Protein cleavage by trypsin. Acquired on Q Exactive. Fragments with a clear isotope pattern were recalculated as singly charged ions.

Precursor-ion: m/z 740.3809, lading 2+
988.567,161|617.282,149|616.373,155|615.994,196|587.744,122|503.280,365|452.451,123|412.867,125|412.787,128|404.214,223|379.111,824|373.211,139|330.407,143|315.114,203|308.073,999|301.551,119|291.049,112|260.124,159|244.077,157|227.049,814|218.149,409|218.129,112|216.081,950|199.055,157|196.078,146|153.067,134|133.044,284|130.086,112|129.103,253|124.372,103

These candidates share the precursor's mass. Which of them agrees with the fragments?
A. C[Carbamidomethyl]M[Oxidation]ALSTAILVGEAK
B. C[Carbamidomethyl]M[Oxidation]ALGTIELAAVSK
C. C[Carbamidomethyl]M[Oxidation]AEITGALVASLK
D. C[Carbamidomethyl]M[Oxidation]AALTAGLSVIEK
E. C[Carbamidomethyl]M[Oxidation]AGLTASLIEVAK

Candidate A.

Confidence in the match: 99%
Ion assignments: y2 = 218.149 | y4 = 404.214 | y5 = 503.280 | y6 = 616.373 | y10 = 988.567 | b2 = 308.073 | b3 = 379.111 | y1-H2O = 129.103 | y1-NH3 = 130.086 | b2-CH4SO = 244.077 | b3-CH4SO = 315.114 | a1 = 133.044 | int(STA) = 260.124 | int(ALST) = 373.211